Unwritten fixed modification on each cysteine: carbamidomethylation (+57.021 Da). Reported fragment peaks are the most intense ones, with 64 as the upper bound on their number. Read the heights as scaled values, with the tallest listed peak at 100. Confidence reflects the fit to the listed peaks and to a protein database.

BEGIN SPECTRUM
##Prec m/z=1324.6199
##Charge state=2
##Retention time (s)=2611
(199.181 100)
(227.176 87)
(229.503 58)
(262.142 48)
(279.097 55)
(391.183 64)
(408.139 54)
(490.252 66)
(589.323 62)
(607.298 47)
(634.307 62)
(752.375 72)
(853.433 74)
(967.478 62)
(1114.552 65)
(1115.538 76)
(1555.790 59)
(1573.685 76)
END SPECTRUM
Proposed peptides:
1. LLYDEYDYTMNIFNTYVVEDK - firm
PTMs: none
Formula: C122H174N24O40S
Theoretical neutral mass: 2647.2040 Da
Explained intensity: 73%
Backbone bonds with an ion: 10 of 20
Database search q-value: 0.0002
Interpreted peaks: 199.181 a2, 227.176 b2, 262.142 y2, 279.097 YD internal, 391.183 y3, 408.139 YDE internal, 490.252 y4, 589.323 y5, 634.307 b5, 752.375 y6, 853.433 y7, 967.478 y8, 1114.552 y9

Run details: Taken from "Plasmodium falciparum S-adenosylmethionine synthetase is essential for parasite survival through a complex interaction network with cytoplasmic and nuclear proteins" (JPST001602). Recorded for this sample: organism: Plasmodium falciparum; strain: NF54; extract: streptavidin pull-down of biotinylated proteins; method: nanoLC-MS/MS Orbitrap Exploris 480 DDA positive mode. Proteins were cut into peptides with trypsin. Fragmentation = HCD.